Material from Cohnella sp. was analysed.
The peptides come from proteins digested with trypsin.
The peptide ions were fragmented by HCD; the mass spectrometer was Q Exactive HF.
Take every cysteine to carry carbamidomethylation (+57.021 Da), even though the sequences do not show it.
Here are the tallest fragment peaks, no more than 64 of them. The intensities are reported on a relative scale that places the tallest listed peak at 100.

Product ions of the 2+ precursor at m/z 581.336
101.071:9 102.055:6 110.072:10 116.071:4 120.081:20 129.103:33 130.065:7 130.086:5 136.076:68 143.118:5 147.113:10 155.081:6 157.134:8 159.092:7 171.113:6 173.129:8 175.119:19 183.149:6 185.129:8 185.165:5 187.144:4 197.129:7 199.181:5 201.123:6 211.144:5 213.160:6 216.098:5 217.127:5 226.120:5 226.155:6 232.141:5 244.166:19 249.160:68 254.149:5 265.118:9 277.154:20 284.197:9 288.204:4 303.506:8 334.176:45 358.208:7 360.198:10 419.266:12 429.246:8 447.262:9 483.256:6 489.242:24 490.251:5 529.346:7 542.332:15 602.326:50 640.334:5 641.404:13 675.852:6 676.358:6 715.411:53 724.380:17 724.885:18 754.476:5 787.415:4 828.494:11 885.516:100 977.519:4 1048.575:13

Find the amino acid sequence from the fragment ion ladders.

The precursor has m/z 581.336 and charge 2+, which gives a neutral mass of 1160.657 Da.

y series read C-terminus first; origin at water plus a proton (19.018):
y1 175.119: +156.101 = R
y2 232.141: +57.022 = G
y3 360.198: +128.057 = Q
y4 489.242: +129.044 = E
y5 602.326: +113.084 = L/I
y6 715.411: +113.085 = L/I
y7 828.494: +113.083 = L/I
y8 885.516: +57.022 = G
y9 1048.575: +163.059 = Y
End of the y ladder to MH+: 113.09 = L/I

Starting from a proton (1.007), the b series reads from the N-terminus:
b2 277.154: +276.147 = a gap that could be L/I + Y
b3 334.176: +57.022 = G
b4 447.262: +113.086 = L/I

The spectrum matches LYGLLLEQGR, whose calculated mass is 1160.655 Da. The ladders do not distinguish L from I.

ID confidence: firm, 99%
Peak identities:
175.119,y1
232.141,y2
360.198,y3
489.242,y4
602.326,y5
715.411,y6
358.208,y6++
828.494,y7
885.516,y8
1048.575,y9
277.154,b2
334.176,b3
447.262,b4
429.246,b4-H2O
542.332,b5-H2O
249.160,a2
419.266,a4
143.118,int. GL-CO
171.113,int. GL
284.197,int. GLL
101.071,imm. Q
102.055,imm. E
136.076,imm. Y